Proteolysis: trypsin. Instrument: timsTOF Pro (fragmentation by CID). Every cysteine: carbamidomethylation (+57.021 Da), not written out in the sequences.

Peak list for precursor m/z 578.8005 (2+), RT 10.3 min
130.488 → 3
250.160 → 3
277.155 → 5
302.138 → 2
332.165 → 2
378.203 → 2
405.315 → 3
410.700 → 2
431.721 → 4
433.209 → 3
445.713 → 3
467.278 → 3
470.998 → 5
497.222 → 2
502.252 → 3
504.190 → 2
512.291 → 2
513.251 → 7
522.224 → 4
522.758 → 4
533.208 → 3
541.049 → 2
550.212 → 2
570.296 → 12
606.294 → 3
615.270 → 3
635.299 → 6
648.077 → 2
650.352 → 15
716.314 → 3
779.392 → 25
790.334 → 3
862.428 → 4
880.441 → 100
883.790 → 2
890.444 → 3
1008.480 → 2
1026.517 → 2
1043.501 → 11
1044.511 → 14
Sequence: IYTETW[Dioxidation]LAK
ID confidence: 0.85
Modified residues: dioxidation on W6; Formula: C54H81N11O17; Explained intensity: 63%; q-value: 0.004; Neutral mass: 1155.586 Da
Marked peaks: 277.155 b2, 378.203 b3, 431.721 y7-H2O^2, 433.209 int TW[Dioxidation]L, 513.251 y8-H2O^2, 550.212 int TETW[Dioxidation], 650.352 y5, 779.392 y6, 862.428 y7-H2O, 880.441 y7, 1043.501 y8